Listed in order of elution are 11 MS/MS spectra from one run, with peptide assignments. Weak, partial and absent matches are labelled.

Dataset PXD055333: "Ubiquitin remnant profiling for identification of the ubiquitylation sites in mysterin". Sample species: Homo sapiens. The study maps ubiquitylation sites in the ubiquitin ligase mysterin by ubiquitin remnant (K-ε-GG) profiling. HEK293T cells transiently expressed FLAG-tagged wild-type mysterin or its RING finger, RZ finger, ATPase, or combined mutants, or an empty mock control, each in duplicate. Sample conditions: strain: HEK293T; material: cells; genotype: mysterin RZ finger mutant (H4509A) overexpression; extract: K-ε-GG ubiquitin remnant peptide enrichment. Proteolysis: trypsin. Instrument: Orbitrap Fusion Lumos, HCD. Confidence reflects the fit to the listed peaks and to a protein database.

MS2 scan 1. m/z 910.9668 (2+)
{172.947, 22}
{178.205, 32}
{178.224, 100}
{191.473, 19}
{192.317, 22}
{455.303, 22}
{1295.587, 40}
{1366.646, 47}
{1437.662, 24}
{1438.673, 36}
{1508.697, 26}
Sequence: KALAAAGYDVEK(gg)NNSR [high, 90%]
Fragment ions: 1295.587 y10; 1437.662 y12; 1438.673 y12 isotope; 1508.697 y13

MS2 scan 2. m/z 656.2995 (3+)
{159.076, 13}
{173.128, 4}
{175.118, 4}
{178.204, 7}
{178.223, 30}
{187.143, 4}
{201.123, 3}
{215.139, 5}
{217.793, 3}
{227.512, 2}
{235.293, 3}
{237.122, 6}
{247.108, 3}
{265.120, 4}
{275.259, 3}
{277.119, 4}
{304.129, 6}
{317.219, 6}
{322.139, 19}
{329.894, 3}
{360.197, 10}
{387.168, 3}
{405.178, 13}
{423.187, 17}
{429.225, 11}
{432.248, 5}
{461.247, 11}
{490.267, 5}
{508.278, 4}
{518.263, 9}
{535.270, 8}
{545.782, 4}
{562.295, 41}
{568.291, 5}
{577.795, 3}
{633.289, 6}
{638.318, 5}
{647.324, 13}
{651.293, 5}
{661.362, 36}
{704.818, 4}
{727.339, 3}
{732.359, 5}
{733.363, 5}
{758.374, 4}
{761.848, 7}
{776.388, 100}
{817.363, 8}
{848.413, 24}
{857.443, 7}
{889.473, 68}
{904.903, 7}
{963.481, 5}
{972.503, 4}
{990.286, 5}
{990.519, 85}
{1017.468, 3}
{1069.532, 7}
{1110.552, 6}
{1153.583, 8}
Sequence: SAGTQGDMEK(gg)ADMVDGIK [high, 85%]
Fragment ions: 159.076 b2; 317.219 y3; 432.248 y4; 545.782 y9++; 761.848 y13++; 817.363 y14-NH3++; 848.413 y8; 904.903 y16++

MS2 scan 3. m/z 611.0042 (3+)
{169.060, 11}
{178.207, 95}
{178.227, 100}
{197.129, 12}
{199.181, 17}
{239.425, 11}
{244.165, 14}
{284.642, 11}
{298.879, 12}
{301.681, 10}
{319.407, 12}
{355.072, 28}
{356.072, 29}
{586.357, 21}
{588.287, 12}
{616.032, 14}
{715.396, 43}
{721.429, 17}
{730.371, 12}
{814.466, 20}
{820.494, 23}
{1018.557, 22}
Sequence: ETLINK(gg)GFVEIQTPK [high, 90%]
Fragment ions: 244.165 y2; 586.357 y5; 715.396 y6; 814.466 y7; 1018.557 y9

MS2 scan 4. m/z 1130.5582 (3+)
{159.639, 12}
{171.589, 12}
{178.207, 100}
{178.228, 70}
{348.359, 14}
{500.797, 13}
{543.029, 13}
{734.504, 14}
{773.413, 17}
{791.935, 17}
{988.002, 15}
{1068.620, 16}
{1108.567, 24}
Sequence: TREDNDLDSQVSQEGLGPVLQPQPK(gg)SYFK [low, 40%] or TREDNDLDSQVSQEGLGPVLQPQPKSYFK(gg) [very low, 15%]
Positional isomers that this scan does not fully resolve.
Fragment ions (best match): 773.413 y12++; 1108.567 y8

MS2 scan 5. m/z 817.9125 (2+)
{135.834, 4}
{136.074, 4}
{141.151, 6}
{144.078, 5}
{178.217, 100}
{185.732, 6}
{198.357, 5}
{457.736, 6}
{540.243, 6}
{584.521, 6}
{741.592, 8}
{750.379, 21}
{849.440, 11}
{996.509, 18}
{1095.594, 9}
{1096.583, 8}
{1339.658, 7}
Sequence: (pyro)-QDK(gg)AVFVPDIYSR [high, 90%]
Fragment ions: 136.074 Imm-Y; 540.243 b4; 750.379 y6; 849.440 y7; 996.509 y8; 1095.594 y9

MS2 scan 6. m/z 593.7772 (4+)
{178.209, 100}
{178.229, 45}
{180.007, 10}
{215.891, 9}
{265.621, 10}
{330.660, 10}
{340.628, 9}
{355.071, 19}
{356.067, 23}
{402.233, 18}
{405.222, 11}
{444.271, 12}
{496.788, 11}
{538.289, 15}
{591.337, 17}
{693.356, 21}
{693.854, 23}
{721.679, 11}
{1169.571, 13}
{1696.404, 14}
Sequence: ADQEGDEELYFHFK(gg)FPGTK [low, 60%]
Fragment ions: 402.233 y4; 538.289 y8++; 693.356 y10++; 693.854 y10++ isotope

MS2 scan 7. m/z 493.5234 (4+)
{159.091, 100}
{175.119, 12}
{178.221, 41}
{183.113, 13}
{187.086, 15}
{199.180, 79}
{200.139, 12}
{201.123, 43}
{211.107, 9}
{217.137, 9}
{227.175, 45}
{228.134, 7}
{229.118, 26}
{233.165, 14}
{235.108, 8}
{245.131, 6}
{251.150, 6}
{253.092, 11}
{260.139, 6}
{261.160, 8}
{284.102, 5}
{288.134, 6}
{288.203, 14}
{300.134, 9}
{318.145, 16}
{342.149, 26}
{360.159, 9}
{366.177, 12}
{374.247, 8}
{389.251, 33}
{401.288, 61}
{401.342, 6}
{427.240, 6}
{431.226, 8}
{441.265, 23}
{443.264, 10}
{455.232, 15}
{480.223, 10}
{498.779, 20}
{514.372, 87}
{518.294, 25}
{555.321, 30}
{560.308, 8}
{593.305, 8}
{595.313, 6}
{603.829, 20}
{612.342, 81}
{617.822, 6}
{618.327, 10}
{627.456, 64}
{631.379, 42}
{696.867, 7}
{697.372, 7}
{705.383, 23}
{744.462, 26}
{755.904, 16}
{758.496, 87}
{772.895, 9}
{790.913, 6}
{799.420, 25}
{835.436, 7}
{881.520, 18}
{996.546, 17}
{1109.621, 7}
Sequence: ILFSTWNLDHIIEK(gg)K [high, 95%]
Fragment ions: 159.091 Imm-W; 199.180 a2; 200.139 int NL-CO; 227.175 b2; 228.134 int NL; 233.165 int LF-CO; 235.108 int FS; 251.150 int HI; 253.092 int DH; 260.139 int TW-CO; 261.160 int LF; 288.134 int TW; 366.177 int LDH; 374.247 b3; 389.251 y2; 441.265 y6++; 443.264 b4-H2O; 480.223 int NLDH; 498.779 y7++; 518.294 y3; 555.321 y8++; 603.829 y9-NH3++; 612.342 y9++; 631.379 y4; 696.867 y10-NH3++; 697.372 y10-NH3++ isotope; 705.383 y10++; 744.462 y5; 755.904 y11++; 790.913 y12-NH3++; 799.420 y12++; 881.520 y6; 996.546 y7; 1109.621 y8
Likely also present: EVMLILIR [z=2] - 175.119 y1; 229.118 b2; 288.203 y2; 360.159 b3; 401.288 y3; 514.372 y4; 627.456 y5; 758.496 y6

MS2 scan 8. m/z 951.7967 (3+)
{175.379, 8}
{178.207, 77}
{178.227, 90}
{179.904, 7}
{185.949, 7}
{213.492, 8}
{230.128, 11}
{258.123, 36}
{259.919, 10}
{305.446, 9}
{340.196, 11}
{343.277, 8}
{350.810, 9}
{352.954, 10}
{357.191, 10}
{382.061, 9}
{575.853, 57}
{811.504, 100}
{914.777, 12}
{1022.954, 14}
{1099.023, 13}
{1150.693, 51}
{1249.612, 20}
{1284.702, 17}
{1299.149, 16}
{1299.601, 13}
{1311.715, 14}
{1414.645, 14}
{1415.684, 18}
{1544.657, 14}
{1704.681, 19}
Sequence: AWVWNTHADFADEC(cam)PK(gg)PELLAIR [high, 90%]
Fragment ions: 230.128 a2; 258.123 b2; 340.196 int PK(gg); 357.191 b3; 575.853 y9++; 811.504 y7; 1099.023 y18++; 1150.693 y9; 1299.601 b11

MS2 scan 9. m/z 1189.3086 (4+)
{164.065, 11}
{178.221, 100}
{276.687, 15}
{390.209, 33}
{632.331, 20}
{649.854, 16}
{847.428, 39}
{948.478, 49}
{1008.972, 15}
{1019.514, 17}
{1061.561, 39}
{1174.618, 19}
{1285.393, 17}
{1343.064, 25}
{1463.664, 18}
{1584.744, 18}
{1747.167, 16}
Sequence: TDGK(gg)IVQYEC(cam)EGDTC(cam)QEEKIDALQLEYSYLLTSQLESQR [low, 50%] or TDGKIVQYEC(cam)EGDTC(cam)QEEK(gg)IDALQLEYSYLLTSQLESQR [very low, 5%]
Positional isomers that this scan does not fully resolve.
Fragment ions (best match): 390.209 y3; 632.331 y5; 847.428 y7; 948.478 y8; 1019.514 b8; 1061.561 y9

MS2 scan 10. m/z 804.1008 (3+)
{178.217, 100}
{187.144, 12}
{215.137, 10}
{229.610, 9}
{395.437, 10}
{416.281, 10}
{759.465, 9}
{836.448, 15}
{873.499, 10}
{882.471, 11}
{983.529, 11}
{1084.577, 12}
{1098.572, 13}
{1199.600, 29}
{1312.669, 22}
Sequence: LTSEGAAK(gg)LLLDTFEYQGLVK [high, 90%]
Fragment ions: 187.144 a2; 215.137 b2; 416.281 y4; 836.448 y7; 882.471 y14-NH3++; 983.529 y8; 1084.577 y9; 1098.572 y19++; 1199.600 y10; 1312.669 y11

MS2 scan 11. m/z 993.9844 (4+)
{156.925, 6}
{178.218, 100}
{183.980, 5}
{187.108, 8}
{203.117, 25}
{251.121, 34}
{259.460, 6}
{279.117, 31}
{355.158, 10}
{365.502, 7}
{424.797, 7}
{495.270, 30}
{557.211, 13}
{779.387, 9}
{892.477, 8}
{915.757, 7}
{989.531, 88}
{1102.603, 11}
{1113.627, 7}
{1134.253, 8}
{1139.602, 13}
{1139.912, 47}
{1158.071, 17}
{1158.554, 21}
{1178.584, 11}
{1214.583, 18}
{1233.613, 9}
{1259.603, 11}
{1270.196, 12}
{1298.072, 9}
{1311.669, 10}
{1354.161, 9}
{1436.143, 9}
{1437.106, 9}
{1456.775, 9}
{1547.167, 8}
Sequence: FMYDPQTDQNIK(gg)INDRFEFPEQLPLDEFLQK [low, 60%]
Fragment ions: 251.121 a2; 279.117 b2; 495.270 y8++; 557.211 b4; 779.387 y6; 892.477 y7; 989.531 y8; 1102.603 y9; 1436.143 b22++; 1456.775 y12